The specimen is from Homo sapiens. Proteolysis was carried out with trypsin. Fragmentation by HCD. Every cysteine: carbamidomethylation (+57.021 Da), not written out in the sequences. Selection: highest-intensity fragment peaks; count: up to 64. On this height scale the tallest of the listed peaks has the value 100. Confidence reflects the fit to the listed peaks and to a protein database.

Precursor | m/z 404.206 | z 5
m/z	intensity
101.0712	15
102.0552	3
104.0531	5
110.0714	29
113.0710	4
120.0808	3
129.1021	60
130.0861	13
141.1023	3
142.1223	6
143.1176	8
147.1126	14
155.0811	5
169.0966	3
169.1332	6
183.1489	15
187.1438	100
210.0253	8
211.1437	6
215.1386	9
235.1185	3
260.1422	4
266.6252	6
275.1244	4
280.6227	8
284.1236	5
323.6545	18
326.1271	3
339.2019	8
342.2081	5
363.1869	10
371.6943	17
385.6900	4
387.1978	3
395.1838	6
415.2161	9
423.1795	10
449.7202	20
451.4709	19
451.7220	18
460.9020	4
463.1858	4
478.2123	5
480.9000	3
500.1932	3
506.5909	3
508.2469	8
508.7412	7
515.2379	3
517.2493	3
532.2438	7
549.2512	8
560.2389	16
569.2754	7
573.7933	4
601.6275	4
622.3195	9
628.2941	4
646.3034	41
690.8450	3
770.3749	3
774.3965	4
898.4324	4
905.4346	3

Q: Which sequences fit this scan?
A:
* TLPGMHHPIQMKPADSEK, near certain, 99%

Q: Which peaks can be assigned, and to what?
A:
101.0712: immonium Q
102.0552: immonium E
104.0531: immonium M
110.0714: immonium H
129.1021: y1-H2O
130.0861: y1-NH3
141.1023: int(PA-CO)
147.1126: y1
155.0811: int(PG)
169.0966: int(PA)
183.1489: int(LP-CO)
187.1438: a2
211.1437: int(LP)
215.1386: b2
235.1185: int(HP)
260.1422: int(MK)
275.1244: int(HH)
284.1236: int(PAD)
323.6545: y6++
326.1271: int(GMH)
339.2019: int(PIQ)
363.1869: y3
415.2161: y11+++
423.1795: int(PGMH)
460.9020: y12+++
463.1858: int(GMHH)
478.2123: y4
506.5909: y13+++
508.2469: y9-H2O++
508.7412: y9-NH3++
517.2493: y9++
549.2512: y5
560.2389: int(PGMHH)
569.2754: y15+++
573.7933: y10++
601.6275: y16+++
628.2941: y6-H2O
646.3034: y6
690.8450: y12++
774.3965: y7
905.4346: y8

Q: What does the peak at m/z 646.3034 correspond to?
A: m/z: 646.3034 | Ion: y6 | Description: the last 6 residues (PADSEK), charge 1+

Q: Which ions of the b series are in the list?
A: b2.